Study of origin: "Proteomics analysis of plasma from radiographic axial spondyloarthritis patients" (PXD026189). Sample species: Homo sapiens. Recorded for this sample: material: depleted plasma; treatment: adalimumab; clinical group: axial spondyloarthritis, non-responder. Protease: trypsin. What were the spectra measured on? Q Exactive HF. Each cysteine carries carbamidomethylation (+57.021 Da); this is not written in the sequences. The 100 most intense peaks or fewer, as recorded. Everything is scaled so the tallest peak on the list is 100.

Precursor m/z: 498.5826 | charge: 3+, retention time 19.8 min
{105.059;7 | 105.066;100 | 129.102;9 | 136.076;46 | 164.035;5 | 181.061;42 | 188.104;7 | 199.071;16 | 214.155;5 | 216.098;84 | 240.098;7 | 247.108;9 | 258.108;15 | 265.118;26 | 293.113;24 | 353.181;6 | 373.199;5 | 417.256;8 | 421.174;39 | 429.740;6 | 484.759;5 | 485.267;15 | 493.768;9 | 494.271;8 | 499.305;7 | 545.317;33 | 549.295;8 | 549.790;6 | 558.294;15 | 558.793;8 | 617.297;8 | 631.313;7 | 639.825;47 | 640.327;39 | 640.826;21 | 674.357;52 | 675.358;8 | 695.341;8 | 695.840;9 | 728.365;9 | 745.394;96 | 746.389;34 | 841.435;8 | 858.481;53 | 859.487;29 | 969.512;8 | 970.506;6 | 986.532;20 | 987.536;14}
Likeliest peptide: SQYEQLAEQNRK [high]
PTMs: none
Molecular formula: C62H100N20O23
Theoretical neutral mass: 1492.7270 Da
Mass error: -0.7 ppm
Share of listed intensity explained: 78%
Bonds covered: 8 of 11
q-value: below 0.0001
Species: Homo sapiens
Precursor neutral mass: 1492.726 Da
Residues whose order the peaks leave open: S1-Q2, N10-K12
Peak identities:
y1-H2O: 129.102
immonium Y: 136.076
a2: 188.104
b2-NH3: 199.071
b2: 216.098
internal-EQ-H2O: 240.098
internal-EQ: 258.108
internal-YE-CO: 265.118
internal-YE: 293.113
y6²⁺: 373.199
y3: 417.256
internal-QYE: 421.174
y7²⁺: 429.740
y8-H2O²⁺: 484.759
y8-NH3²⁺: 485.267
y8²⁺: 493.768
y8²⁺+i: 494.271
y4: 545.317
y9-H2O²⁺: 549.295
y9²⁺: 558.294
y9²⁺+i: 558.793
y10-NH3²⁺: 631.313
y10²⁺: 639.825
y10²⁺+i: 640.327
y10²⁺+2i: 640.826
y5: 674.357
y5+i: 675.358
y11-NH3²⁺: 695.341
y11-NH3²⁺+i: 695.840
y6-NH3: 728.365
y6: 745.394
y7: 858.481
y7+i: 859.487
y8-NH3: 969.512
y8-NH3+i: 970.506
y8: 986.532
y8+i: 987.536